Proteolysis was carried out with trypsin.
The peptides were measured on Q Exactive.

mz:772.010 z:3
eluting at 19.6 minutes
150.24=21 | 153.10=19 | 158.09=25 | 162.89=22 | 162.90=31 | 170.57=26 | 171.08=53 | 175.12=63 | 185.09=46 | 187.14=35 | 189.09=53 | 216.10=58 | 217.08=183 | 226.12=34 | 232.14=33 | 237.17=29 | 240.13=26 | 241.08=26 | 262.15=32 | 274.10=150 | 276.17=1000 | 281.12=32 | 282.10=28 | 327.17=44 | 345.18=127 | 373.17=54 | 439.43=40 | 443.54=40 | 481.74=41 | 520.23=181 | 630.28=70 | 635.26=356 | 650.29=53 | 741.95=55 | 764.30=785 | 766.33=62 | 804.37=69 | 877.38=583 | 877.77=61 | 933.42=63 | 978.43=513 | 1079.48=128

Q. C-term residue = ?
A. Arginine, symbol R.

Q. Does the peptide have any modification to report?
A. Nope.

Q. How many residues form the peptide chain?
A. Number of residues: 21.

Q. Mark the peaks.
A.
y_1 +R	175.12
y_2 +T	276.17
y_4 +ED	520.23
y_5 +D	635.26
y_6 +E	764.30
y_7 +I	877.38
y_8 +T	978.43
y_9 +T	1079.48
b_2 +TD	217.08
b_3 +G	274.10
b_4 +V	373.17
b_8	804.37
y_1-NH3	158.09
a_2	189.09
a_4	345.18
prec-NH3+++	766.33
internal TN	216.10

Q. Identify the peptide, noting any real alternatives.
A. TDGVKESSESTNTTIEDEDTR (firm)

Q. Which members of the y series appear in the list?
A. y1, y2, y4, y5, y6, y7, y8 and y9.

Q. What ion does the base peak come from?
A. The peak at m/z 276.17 comes from y_2, that is, the last 2 residues (TR), charge 1+.